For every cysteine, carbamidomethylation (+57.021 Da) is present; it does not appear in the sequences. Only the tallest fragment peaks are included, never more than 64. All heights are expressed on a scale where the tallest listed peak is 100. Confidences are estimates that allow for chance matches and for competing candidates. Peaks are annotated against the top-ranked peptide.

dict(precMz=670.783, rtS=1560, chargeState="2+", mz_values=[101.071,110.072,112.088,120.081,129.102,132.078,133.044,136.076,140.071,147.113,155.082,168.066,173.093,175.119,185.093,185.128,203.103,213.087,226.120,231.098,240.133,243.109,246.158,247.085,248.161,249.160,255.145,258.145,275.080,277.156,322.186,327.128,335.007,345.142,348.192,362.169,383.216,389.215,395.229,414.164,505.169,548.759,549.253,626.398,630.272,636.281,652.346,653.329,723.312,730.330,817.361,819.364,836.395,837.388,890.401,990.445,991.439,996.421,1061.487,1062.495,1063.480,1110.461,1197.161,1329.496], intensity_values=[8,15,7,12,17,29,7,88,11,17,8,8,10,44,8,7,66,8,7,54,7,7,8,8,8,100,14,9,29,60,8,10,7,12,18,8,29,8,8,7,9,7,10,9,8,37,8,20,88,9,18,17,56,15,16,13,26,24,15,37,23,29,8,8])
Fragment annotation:
y1 175.119
y3 389.215
y4 549.253
y5 636.281
y6 723.312
y7 836.395
y8 996.421
y9 1110.461
b2 231.098
b3 345.142
b4 505.169
y7-NH3 819.364
b2-H2O 213.087
b3-H2O 327.128
a2 203.103
immonium R-NH3 112.088
immonium C(cam) 133.044
Ranked matches: {"TENCLSSCVDR": "99%"}
Modified residues: only the fixed ones; Theoretical neutral mass: 1339.5496 Da; Matched intensity: 37%; Bond coverage: 8 of 10; Organism: Mus musculus; Order not fixed by the main ion series: T1-E2, V9-D10

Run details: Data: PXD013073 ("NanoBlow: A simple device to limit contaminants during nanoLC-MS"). The sample was obtained from Mus musculus. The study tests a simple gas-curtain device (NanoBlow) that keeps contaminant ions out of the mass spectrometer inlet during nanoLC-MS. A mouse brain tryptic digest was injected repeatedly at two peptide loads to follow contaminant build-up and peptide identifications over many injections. Recorded for this sample: material: brain tryptic digest; dose: 100 ng peptide injected. Enzyme used for proteolysis: trypsin. Instrument = Q Exactive; fragmentation = HCD.